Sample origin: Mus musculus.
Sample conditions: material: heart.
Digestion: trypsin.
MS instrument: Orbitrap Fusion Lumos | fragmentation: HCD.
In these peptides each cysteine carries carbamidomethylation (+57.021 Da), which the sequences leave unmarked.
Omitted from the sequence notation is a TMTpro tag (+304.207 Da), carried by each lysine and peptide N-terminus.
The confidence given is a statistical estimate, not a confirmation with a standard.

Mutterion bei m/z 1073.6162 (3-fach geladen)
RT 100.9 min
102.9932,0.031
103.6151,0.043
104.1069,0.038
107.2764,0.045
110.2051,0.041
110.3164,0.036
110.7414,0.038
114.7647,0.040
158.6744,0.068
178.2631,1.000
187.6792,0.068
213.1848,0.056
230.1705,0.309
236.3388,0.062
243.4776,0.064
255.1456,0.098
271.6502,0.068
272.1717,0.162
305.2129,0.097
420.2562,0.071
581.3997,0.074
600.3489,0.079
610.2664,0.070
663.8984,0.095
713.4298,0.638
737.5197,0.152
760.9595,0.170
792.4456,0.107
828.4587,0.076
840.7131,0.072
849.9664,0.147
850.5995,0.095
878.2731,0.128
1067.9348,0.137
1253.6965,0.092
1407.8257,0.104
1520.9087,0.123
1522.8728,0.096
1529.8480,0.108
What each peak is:
m/z 272.17: y2 +PR
m/z 600.35: y5 +QSL
m/z 713.43: y6 +I
m/z 828.46: y7 +D
m/z 1407.83: y9 +FK
m/z 1520.91: y10 +L
m/z 760.96: y10++
m/z 737.52: b1 +K
m/z 850.60: b2 +L
m/z 663.90: b6++
m/z 792.45: b8++ +EQ
m/z 849.97: b9++ +D
m/z 1253.70: b13++
m/z 1522.87: b18++
m/z 255.15: y2-NH3
m/z 1067.93: p-NH3+++
m/z 305.21: cleaved tag
Ranking:
  KLFEAEEQDLFKDIQSLPR 99%
Mods: only the fixed ones
Elemental formula: C128[13C]21H239N29[15N]6O42
Error: +3.1 ppm
Share of listed intensity explained: 49%
Backbone bonds with an ion: 11 of 18
From protein: EH domain-containing protein 1 (Ehd1, Q9WVK4)
Location: 269-287
Observed mass: 3217.827 Da
Residues whose order the peaks leave open: F3-E6, E7-Q8, F11-K12, Q15-L17